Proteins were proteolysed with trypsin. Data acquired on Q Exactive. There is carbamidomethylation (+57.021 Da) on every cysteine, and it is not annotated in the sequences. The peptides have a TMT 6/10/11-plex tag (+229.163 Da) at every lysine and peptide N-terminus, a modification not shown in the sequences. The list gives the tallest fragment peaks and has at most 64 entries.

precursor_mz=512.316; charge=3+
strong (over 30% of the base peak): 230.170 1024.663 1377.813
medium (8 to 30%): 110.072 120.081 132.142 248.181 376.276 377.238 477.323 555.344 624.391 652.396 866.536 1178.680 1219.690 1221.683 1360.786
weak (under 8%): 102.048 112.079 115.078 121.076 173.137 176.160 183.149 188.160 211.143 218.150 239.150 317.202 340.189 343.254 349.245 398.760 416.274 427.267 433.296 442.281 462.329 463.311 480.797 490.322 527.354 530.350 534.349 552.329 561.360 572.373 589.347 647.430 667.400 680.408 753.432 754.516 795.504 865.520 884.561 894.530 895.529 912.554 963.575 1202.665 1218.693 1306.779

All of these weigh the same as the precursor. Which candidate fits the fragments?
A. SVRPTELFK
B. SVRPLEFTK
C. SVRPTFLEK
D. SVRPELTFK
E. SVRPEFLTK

Option B.

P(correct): 0.99
Peak assignments: 376.276 (y1) | 477.323 (y2) | 624.391 (y3) | 753.432 (y4) | 963.575 (y6) | 317.202 (b1) | 416.274 (b2) | 572.373 (b3) | 555.344 (b3-NH3) | 652.396 (b4-NH3) | 894.530 (b6-NH3) | 340.189 (internal PLE) | 120.081 (F immonium) | 230.170 (tag ion)